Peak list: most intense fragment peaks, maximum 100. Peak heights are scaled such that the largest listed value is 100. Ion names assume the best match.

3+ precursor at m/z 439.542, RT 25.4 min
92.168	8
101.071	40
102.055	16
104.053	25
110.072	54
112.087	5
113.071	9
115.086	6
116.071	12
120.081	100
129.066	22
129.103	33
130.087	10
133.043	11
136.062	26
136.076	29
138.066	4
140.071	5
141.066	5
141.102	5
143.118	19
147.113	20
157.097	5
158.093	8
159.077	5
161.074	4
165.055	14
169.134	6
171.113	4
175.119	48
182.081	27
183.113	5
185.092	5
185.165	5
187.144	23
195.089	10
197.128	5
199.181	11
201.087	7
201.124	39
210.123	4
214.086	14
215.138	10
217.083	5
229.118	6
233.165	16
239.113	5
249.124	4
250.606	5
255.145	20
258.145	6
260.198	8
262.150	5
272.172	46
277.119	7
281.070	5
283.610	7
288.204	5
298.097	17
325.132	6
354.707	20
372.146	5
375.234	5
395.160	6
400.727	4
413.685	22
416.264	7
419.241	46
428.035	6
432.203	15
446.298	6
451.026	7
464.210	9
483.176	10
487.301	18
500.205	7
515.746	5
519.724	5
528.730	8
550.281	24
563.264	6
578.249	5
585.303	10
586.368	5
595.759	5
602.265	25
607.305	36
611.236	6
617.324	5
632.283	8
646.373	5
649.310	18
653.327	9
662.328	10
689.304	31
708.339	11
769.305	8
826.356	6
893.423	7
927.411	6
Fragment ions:
  175.119 y1
  432.203 y3
  632.283 y5
  689.304 y6
  826.356 y7
  413.685 y7^2
  927.411 y8
  464.210 y8^2
  528.730 y9^2
  602.265 y10^2
  158.093 y1-NH3
  519.724 y9-H2O^2
  233.165 a2
  102.055 immonium E
  110.072 immonium H
  112.087 immonium R-NH3
  120.081 immonium F
  133.043 immonium C(cam)
Ranked matches:
1. IFETHGAEPC[Carbamidomethyl]R | 0.95
2. IFETHGAEC[Carbamidomethyl]PR | 0.05
Two adjacent residues could be the other way round.
Theoretical neutral mass: 1315.5979 Da
Intensity explained: 29%
Measured neutral mass: 1315.604 Da
Likely interfering peptide: GAC[Carbamidomethyl]HGQTGMFPR (3+), giving b2 129.066, y2 272.172, y3 419.241, b5 483.176, y4 550.281, y5 607.305, b6 611.236, b8 769.305

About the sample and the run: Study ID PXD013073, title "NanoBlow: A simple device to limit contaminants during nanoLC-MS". Derived from Mus musculus. Whole mouse brain lysed in SDC, reduced/alkylated, trypsin digested, HLB-SPE cleanup; Easy-nLC 1000 with 7 cm C18-AQ column, 12 or 120 min gradients, Q Exactive positive mode, top-15 DDA HCD. Conditions of this sample: material: brain tryptic digest; dose: 100 ng peptide injected. The enzyme used for digestion was trypsin. Mass spectrometer: Q Exactive. Fragmentation method: HCD.